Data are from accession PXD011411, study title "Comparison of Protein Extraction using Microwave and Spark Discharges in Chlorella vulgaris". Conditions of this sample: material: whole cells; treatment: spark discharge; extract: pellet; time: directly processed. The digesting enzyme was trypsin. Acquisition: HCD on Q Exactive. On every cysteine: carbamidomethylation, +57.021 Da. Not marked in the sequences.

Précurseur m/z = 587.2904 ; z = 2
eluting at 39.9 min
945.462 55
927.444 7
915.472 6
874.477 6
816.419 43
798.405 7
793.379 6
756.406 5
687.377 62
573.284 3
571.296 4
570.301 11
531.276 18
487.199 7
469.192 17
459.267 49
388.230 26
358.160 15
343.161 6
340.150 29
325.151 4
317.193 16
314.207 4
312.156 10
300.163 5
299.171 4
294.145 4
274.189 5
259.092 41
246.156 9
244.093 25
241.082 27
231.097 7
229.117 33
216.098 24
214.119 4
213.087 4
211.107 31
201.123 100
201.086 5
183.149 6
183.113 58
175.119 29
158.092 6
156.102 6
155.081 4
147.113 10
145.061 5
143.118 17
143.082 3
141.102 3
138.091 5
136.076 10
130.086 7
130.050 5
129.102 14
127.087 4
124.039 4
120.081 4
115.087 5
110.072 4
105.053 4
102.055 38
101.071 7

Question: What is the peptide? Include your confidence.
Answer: EVEEVEAAAAR - near certain

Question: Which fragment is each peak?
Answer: a1+ at 102.06, int. AA-CO at 115.09, int. AA at 143.08, y1-NH3+ at 158.09, y1+ at 175.12, int. EA at 201.09, a2+ at 201.12, b2-H2O+ at 211.11, int. AAA at 214.12, b2+ at 229.12, int. EE-CO at 231.10, int. EE-H2O at 241.08, y2+ at 246.16, int. EE at 259.09, y3-NH3+ at 300.16, y3+ at 317.19, b3-H2O+ at 340.15, int. EAAA at 343.16, b3+ at 358.16, y4+ at 388.23, y5+ at 459.27, b4-H2O+ at 469.19, b4+ at 487.20, y6-H2O+ at 570.30, y7+ at 687.38, y8-H2O+ at 798.41, y8+ at 816.42, y9-H2O+ at 927.44, y9+ at 945.46

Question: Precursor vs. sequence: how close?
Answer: The deviation from the calculated m/z of 587.2909 is -0.9 ppm.

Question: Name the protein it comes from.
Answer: VDE lipocalin domain-containing protein (D9Q98_007391, A0A9D4TLC2), residues 423 to 433.

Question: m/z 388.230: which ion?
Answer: m/z 388.230, ion y4+, the last 4 residues (AAAR), charge 1+.

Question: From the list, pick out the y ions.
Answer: y1, y2, y3, y4, y5, y7, y8 and y9.